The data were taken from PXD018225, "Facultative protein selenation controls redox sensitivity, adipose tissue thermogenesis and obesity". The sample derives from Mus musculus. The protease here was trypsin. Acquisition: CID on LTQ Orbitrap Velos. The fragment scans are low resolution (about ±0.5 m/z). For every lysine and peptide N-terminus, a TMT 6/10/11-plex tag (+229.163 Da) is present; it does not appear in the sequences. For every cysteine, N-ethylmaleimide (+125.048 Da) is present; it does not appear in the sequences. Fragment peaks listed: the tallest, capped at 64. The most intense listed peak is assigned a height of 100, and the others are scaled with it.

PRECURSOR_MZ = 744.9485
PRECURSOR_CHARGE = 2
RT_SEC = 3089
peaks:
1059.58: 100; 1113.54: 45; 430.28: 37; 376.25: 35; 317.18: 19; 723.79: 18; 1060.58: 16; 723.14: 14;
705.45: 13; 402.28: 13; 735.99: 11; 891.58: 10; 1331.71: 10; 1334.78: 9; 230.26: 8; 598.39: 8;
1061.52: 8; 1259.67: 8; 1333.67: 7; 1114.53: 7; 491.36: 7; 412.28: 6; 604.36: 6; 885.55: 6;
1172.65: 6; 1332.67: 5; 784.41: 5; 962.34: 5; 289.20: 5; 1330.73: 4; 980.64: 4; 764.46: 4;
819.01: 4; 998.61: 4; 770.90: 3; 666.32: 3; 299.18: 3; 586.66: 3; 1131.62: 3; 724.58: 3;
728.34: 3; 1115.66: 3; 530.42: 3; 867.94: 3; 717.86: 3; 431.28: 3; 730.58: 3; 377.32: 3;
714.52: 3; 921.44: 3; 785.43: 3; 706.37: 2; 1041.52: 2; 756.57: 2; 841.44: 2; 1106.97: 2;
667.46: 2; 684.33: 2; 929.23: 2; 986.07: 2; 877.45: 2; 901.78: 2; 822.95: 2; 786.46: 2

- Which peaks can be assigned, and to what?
  376.25 (y1 +K); 491.36 (y2 +D); 604.36 (y3 +L); 705.45 (y4 +T); 891.58 (y5 +W); 1059.58 (y7 +PA); 530.42 (y7^2); 1172.65 (y8 +I); 317.18 (b1 +S); 430.28 (b2 +I); 598.39 (b4 +PA); 784.41 (b5 +W); 885.55 (b6 +T); 998.61 (b7 +L); 1113.54 (b8 +D); 1041.52 (y7-H2O); 412.28 (b2-H2O); 980.64 (b7-H2O); 289.20 (a1); 402.28 (a2); 735.99 (p-H2O^2); 377.32 (y1 13C); 431.28 (b2 13C); 706.37 (y4 13C); 785.43 (b5 13C); 1060.58 (y7 13C); 1114.53 (b8 13C)

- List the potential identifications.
  SIPAWTLDK 0.99

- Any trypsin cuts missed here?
  None present.